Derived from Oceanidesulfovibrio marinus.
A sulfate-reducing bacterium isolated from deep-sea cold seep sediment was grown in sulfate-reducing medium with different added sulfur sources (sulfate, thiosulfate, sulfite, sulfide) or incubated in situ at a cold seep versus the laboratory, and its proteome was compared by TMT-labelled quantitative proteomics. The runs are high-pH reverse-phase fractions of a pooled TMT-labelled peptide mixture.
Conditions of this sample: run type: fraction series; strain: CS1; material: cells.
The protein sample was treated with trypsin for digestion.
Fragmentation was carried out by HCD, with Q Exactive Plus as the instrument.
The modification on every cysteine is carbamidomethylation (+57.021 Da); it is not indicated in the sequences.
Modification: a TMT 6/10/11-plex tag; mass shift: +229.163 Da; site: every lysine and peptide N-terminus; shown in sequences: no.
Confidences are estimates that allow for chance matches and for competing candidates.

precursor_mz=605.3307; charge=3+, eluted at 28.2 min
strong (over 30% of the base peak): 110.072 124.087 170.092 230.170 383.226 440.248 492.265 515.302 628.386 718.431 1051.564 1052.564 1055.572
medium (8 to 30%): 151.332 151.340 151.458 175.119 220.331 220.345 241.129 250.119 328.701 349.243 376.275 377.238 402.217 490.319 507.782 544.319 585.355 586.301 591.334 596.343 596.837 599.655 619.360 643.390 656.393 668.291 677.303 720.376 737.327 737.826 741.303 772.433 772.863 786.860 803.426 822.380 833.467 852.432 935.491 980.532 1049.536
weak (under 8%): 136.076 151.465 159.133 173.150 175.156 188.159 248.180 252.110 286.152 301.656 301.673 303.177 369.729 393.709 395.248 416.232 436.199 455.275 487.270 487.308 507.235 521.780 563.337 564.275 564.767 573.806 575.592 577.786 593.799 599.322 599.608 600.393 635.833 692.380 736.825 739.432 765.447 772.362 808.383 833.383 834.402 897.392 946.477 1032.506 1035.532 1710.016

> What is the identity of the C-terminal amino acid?
Arginine [R].

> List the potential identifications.
EGVIHNYEVQLQR (99%)

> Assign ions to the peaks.
y(1)	175.119
y(2)	303.177
y(4)	544.319
y(5)	643.390
y(6)	772.433
y(7)	935.491
y(8)	1049.536
y(9)^2+	593.799
b(2)	416.232
b(3)	515.302
b(4)	628.386
b(5)	765.447
b(5)^2+	383.226
b(6)^2+	440.248
b(7)^2+	521.780
b(8)^2+	586.301
b(9)^2+	635.833
y(2)-NH3	286.152
y(8)-NH3	1032.506
b(8)-NH3^2+	577.786
a(3)	487.308
a(4)	600.393
precursor-H2O^3+	599.322
precursor-NH3^3+	599.655
imm(H)	110.072
imm(Y)	136.076
intact tag	230.170
Another precursor seems to contribute: LGANAM[+15.9949]LGVSM[+15.9949]ATCR (3+, m/z 604.97): y(3) 436.199, y(4) 507.235, b(4) 585.355, b(5) 656.393, y(6) 741.303, b(6) 803.426, y(8) 897.392